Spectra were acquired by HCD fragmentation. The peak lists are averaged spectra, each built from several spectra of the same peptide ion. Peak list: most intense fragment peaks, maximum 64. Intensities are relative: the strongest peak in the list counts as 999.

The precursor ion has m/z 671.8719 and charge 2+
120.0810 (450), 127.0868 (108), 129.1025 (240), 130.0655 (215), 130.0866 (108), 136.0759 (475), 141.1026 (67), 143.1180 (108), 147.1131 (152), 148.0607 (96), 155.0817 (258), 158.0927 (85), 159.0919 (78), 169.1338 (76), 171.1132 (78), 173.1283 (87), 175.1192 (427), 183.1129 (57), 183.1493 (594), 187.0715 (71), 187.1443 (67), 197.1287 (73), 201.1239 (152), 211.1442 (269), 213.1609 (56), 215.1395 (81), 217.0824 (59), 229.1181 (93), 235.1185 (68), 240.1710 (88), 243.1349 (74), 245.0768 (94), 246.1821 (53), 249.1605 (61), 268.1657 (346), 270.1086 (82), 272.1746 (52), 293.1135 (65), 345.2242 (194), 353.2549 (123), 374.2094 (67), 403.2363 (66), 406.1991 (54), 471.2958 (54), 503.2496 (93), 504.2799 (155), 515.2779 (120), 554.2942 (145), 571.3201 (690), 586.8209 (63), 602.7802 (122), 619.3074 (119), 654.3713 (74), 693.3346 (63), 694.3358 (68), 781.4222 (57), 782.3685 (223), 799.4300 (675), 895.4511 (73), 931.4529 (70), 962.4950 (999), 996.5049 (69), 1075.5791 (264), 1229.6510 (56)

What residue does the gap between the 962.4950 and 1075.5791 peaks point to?
The peaks are 113.0841 apart, matching leucine or isoleucine (L/I) with residue mass 113.0841.

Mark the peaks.
y1 +R (175.1192), y3 +GL (345.2242), y5 +PE (571.3201), y7 +EV (799.4300), y8 +Y (962.4950), y9 +L (1075.5791), y10(2+) +P (586.8209), y11 +G (1229.6510), b2 +LG (171.1132), b3 +P (268.1657), y1-NH3 (158.0927), y5-NH3 (554.2942), y7-H2O (781.4222), a2 (143.1180), a3 (240.1710), internal GP-CO (127.0868), internal GP (155.0817), internal VP-CO (169.1338), internal PL-CO (183.1493), internal EG (187.0715), internal VP (197.1287), internal EV-CO (201.1239), internal PL (211.1442), internal EV (229.1181), internal YE (293.1135), internal PLY (374.2094), internal LYE (406.1991), internal PLYE (503.2496), immonium Y (136.0759)

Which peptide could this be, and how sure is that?
LGPLYEVPEGLR, probability 0.99

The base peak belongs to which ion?
m/z 962.4950: y8, the last 8 residues (YEVPEGLR), charge 1+.

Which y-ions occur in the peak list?
y1, y3, y5, y7, y8, y9, y10 and y11.

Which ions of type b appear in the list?
b2 and b3.

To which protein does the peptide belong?
Fatty acid oxidation complex subunit alpha (fadB, P21177), residues 693 to 704.